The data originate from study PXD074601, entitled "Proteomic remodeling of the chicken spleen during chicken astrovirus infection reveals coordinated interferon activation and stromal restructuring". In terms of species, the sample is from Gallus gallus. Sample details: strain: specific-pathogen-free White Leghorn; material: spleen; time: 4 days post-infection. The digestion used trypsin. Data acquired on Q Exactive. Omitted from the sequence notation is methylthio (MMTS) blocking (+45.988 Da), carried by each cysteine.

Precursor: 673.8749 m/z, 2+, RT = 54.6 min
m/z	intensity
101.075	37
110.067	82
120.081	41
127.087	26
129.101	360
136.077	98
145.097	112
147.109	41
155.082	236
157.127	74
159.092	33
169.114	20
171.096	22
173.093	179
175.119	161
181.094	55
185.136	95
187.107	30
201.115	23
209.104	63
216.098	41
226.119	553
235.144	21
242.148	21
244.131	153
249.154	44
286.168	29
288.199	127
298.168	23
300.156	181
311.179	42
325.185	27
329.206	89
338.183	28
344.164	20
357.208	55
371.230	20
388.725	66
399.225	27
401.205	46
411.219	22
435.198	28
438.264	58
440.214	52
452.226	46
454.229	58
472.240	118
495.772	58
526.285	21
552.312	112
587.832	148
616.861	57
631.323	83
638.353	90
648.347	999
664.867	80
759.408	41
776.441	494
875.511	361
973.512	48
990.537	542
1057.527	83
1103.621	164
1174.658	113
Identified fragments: 175.119 [y1 +R], 338.183 [y2 +Y], 452.226 [y3 +N], 648.347 [y5 +PV], 776.441 [y6 +K], 388.725 [y6++], 875.511 [y7 +V], 990.537 [y8 +D], 495.772 [y8++], 1103.621 [y9 +L], 552.312 [y9++], 1174.658 [y10 +A], 587.832 [y10++], 638.353 [y11++ +T], 173.093 [b2 +AT], 244.131 [b3 +A], 472.240 [b5 +LD], 435.198 [y3-NH3], 631.323 [y5-NH3], 759.408 [y6-NH3], 973.512 [y8-NH3], 155.082 [b2-H2O], 226.119 [b3-H2O], 454.229 [b5-H2O], 145.097 [a2], 664.867 [p-H2O++], 300.156 [internal ALD], 399.225 [internal ALDV], 401.205 [internal TALD], 136.077 [Y immonium]
Proposed peptides:
* ATALDVKPVNYR - 99%
Mods: none | Formula: C60H99N17O18 | Share of listed intensity explained: 75% | Cleavages seen: 10 of 11 | Organism: Gallus gallus | Precursor neutral mass: 1345.735 Da